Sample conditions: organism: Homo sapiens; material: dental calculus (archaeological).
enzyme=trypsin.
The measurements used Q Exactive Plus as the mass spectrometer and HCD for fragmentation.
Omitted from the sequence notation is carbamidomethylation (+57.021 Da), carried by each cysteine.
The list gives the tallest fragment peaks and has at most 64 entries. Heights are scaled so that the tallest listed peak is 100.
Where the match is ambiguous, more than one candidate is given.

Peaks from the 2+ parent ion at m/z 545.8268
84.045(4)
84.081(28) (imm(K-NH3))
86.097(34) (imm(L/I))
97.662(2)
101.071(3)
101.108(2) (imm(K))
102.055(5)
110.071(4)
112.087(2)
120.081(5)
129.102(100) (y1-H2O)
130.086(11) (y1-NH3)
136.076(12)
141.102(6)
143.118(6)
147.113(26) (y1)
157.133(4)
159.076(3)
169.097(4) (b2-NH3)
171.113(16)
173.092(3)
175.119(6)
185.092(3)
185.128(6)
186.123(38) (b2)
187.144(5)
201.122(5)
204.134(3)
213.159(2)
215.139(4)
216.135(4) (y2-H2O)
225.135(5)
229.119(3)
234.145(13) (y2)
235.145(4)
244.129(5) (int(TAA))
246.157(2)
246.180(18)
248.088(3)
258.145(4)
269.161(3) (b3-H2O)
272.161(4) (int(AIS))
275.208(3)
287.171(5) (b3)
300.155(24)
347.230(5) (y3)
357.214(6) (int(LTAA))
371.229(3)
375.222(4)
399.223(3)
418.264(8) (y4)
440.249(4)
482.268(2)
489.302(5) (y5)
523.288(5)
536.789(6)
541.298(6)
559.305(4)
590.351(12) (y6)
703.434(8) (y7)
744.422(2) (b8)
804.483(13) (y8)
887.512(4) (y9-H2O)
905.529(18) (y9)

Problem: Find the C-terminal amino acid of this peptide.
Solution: It is lysine (K).

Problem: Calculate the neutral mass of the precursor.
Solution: First m/z − 1.00728, then × 2: 1089.639 Da.

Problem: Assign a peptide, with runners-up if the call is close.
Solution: GKTTLTAAISK, 99%

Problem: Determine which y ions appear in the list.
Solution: y1, y2, y3, y4, y5, y6, y7, y8 and y9.